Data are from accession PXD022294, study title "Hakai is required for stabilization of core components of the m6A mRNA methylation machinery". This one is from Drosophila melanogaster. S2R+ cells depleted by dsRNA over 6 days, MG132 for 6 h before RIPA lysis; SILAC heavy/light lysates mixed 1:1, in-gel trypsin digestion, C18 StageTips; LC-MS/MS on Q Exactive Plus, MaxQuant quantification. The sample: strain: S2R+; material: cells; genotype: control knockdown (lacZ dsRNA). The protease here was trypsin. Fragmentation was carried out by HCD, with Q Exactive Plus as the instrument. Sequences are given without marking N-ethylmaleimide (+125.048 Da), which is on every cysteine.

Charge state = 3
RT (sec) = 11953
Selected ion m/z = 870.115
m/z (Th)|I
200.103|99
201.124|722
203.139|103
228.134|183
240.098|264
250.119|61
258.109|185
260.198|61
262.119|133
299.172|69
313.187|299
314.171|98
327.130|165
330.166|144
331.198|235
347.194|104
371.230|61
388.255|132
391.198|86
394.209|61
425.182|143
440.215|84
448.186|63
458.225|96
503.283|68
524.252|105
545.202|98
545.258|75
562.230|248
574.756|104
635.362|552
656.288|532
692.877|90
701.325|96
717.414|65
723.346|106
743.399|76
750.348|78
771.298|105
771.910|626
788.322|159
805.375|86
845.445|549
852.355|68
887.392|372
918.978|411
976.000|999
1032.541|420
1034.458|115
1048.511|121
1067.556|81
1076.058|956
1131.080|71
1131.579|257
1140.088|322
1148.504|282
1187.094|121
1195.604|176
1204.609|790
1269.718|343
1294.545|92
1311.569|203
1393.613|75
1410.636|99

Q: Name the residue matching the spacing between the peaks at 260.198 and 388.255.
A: The step is 128.057; glutamine (Q) has residue mass 128.059 and matches it.

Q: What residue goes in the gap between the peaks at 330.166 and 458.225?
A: That is a gap of 128.059, so it matches glutamine (Q) (residue mass 128.059).

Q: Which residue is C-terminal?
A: K, that is, lysine.

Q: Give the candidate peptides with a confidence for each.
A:
- TVEQSLNFFGTDPERGLTLDQIK (prob. 0.99)

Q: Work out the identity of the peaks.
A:
260.20  y(2)
388.26  y(3)
503.28  y(4)
717.41  y(6)
1269.72  y(11)
635.36  y(11)^2
692.88  y(12)^2
743.40  y(13)^2
771.91  y(14)^2
845.45  y(15)^2
918.98  y(16)^2
976.00  y(17)^2
1032.54  y(18)^2
1076.06  y(19)^2
1140.09  y(20)^2
1204.61  y(21)^2
201.12  b(2)
330.17  b(3)
458.23  b(4)
545.26  b(5)
371.23  y(3)-NH3
1131.08  y(20)-H2O^2
1131.58  y(20)-NH3^2
1195.60  y(21)-H2O^2
440.22  b(4)-H2O
1048.51  b(9)-H2O
228.13  LN internal
240.10  EQ-H2O internal
258.11  EQ internal
262.12  NF internal
Likely interfering peptide: VSNM(+15.99)NPEVFNYVQAL [z=2] - y(2) 203.14, y(3) 331.20, b(4) 448.19, b(5) 562.23, b(7) 788.32, b(8) 887.39, b(9) 1034.46, b(10) 1148.50, b(11) 1311.57, b(12) 1410.64